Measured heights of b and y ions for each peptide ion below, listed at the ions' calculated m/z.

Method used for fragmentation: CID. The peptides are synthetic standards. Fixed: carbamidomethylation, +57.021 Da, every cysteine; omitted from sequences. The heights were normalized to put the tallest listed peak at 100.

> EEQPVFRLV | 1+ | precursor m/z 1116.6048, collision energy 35
387.271	3 "y3+",
484.204	3 "b4+",
534.340	4 "y4+",
583.272	3 "b5+",
633.408	1 "y5+",
730.461	20 "y6+",
858.520	100 "y7+",
886.442	34 "b7+",
987.562	54 "y8+",
999.526	26 "b8+"

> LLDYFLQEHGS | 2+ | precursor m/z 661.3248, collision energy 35
227.175	21 "b2+",
342.202	28 "b3+",
409.196	1 "y7++",
490.727	8 "y8++",
505.266	3 "b4+",
548.241	17 "y9++",
557.231	19 "y5+",
580.293	2 "b9++",
604.783	12 "y10++",
652.334	37 "b5+",
980.447	37 "y8+",
1095.474	100 "y9+",
1208.558	4 "y10+"

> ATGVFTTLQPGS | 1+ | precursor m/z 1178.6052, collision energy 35
476.250	1 "b5+",
577.298	3 "b6+",
602.314	2 "y6+",
678.346	3 "b7+",
791.430	16 "b8+",
850.430	3 "y8+",
919.488	100 "b9+",
1006.520	2 "y10+",
1016.541	1 "b10+",
1073.563	6 "b11+"

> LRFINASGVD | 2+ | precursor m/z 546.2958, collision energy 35
233.113	4 "y2+",
270.192	2 "b2+",
290.135	3 "y3+",
377.167	6 "y4+",
417.261	1 "b3+",
430.243	9 "b8++",
448.204	5 "y5+",
479.777	100 "b9++",
489.754	8 "y9++",
530.345	10 "b4+",
562.247	5 "y6+",
644.388	7 "b5+",
675.331	1 "y7+",
715.425	11 "b6+",
802.457	10 "b7+",
822.399	3 "y8+",
859.478	25 "b8+",
958.547	6 "b9+"

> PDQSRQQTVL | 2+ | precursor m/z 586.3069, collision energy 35
213.087	5 "b2+",
231.170	5 "y2+",
332.218	3 "y3+",
341.146	10 "b3+",
356.672	3 "b6++",
416.238	3 "y7++",
420.702	14 "b7++",
428.178	5 "b4+",
460.277	1 "y4+",
471.225	49 "b8++",
480.267	4 "y8++",
520.760	100 "b9++",
537.781	1 "y9++",
712.337	6 "b6+",
831.468	6 "y7+",
840.396	18 "b7+",
941.444	8 "b8+",
959.527	4 "y8+",
1040.512	3 "b9+",
1074.554	3 "y9+"

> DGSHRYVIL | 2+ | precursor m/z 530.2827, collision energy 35
245.186	10 "y2+",
344.254	1 "y3+",
358.659	6 "b6++",
397.147	2 "b4+",
400.742	3 "y6++",
408.193	54 "b7++",
444.259	4 "y7++",
464.735	100 "b8++",
472.769	43 "y8++",
507.318	8 "y4+",
553.248	2 "b5+",
663.419	7 "y5+",
716.311	4 "b6+",
800.478	2 "y6+",
815.379	30 "b7+",
928.464	4 "b8+"

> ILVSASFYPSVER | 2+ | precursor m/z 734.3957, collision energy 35
227.175	6 "b2+",
304.162	6 "y2+",
326.244	8 "b3+",
375.693	1 "y6++",
403.230	2 "y3+",
413.276	4 "b4+",
484.313	16 "b5+",
490.262	7 "y4+",
528.261	2 "y9++",
571.345	8 "b6+",
587.315	100 "y5+",
621.312	23 "y11++",
677.854	5 "y12++",
718.413	27 "b7+",
750.378	95 "y6+",
881.477	30 "b8+",
897.446	45 "y7+",
978.529	2 "b9+",
984.479	84 "y8+",
1055.516	19 "y9+",
1065.562	1 "b10+",
1142.548	43 "y10+",
1164.630	5 "b11+",
1241.616	18 "y11+",
1293.672	3 "b12+"

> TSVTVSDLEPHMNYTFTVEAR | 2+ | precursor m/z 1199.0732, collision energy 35
575.315	3 "y5+",
684.822	1 "y11++",
690.330	4 "b7+",
722.383	5 "y6+",
733.348	6 "y12++",
797.870	3 "y13++",
803.415	1 "b8+",
823.431	5 "y7+",
854.412	2 "y14++",
911.919	2 "b16++",
932.457	4 "b9+",
955.441	6 "y16++",
986.494	7 "y8+",
1004.975	1 "y17++",
1055.499	10 "y18++",
1100.537	10 "y9+",
1105.033	3 "y19++",
1148.549	1 "y20++",
1166.569	5 "b11+",
1231.578	9 "y10+",
1297.609	7 "b12+",
1368.636	5 "y11+",
1411.652	2 "b13+",
1465.689	100 "y12+",
1574.716	2 "b14+",
1594.732	18 "y13+",
1675.763	2 "b15+",
1707.816	9 "y14+",
1822.843	7 "y15+",
1909.875	8 "y16+"

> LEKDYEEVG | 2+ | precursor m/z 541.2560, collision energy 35
175.108	4 "y2+",
243.134	6 "b2+",
243.632	1 "b4++",
304.150	2 "y3+",
371.229	4 "b3+",
389.685	3 "b6++",
454.206	14 "b7++",
484.714	4 "y8++",
486.256	3 "b4+",
503.740	100 "b8++",
596.256	1 "y5+",
649.319	5 "b5+",
711.283	2 "y6+",
778.362	7 "b6+",
839.378	12 "y7+",
907.404	37 "b7+",
968.421	1 "y8+"

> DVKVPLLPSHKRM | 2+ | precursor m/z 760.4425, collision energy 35
343.198	4 "b3+",
442.266	28 "b4+",
539.813	9 "y9++",
589.347	5 "y10++",
653.395	11 "y11++",
685.917	4 "b12++",
702.929	22 "y12++",
755.398	5 "y6+",
868.482	4 "y7+",
981.566	2 "y8+",
1078.619	100 "y9+",
1177.687	8 "y10+"

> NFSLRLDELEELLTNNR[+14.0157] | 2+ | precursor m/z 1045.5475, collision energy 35
417.220	2 "y3+",
462.235	1 "b4+",
501.764	3 "y8++",
518.268	5 "y4+",
618.336	11 "b5+",
631.352	6 "y5+",
673.833	2 "b11++",
730.375	2 "b12++",
731.420	5 "b6+",
744.436	23 "y6+",
814.934	4 "y13++",
846.447	100 "b7+",
871.476	8 "y14++",
873.479	26 "y7+",
914.992	7 "y15++",
975.489	26 "b8+",
988.526	5 "y16++",
1002.521	14 "y8+",
1088.573	10 "b9+",
1115.605	33 "y9+",
1217.616	30 "b10+",
1244.648	85 "y10+",
1346.659	31 "b11+",
1359.675	20 "y11+",
1459.743	15 "b12+",
1472.759	20 "y12+",
1572.827	19 "b13+",
1628.860	1 "y13+",
1673.875	5 "b14+",
1787.917	3 "b15+",
1901.960	14 "b16+"

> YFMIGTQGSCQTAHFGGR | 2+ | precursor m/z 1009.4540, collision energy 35
289.162	7 "y3+",
311.139	12 "b2+",
436.230	37 "y4+",
442.180	21 "b3+",
517.235	1 "y9++",
555.264	6 "b4+",
560.751	3 "y10++",
573.289	52 "y5+",
589.262	2 "y11++",
612.285	2 "b5+",
644.326	38 "y6+",
653.291	4 "y12++",
703.815	11 "y13++",
713.333	4 "b6+",
732.326	38 "y14++",
745.374	27 "y7+",
788.868	58 "y15++",
791.842	2 "b14++",
841.391	7 "b7+",
854.388	71 "y16++",
873.433	19 "y8+",
893.887	1 "b16++",
898.413	5 "b8+",
922.398	4 "b17++",
927.922	12 "y17++",
985.445	3 "b9+",
1033.463	25 "y9+",
1120.495	27 "y10+",
1145.475	3 "b10+",
1177.517	100 "y11+",
1273.534	5 "b11+",
1305.575	36 "y12+",
1374.582	3 "b12+",
1406.623	21 "y13+",
1445.619	16 "b13+",
1463.644	81 "y14+",
1576.729	12 "y15+",
1582.678	27 "b14+",
1707.769	2 "y16+",
1729.746	21 "b15+",
1786.768	3 "b16+",
1843.789	4 "b17+"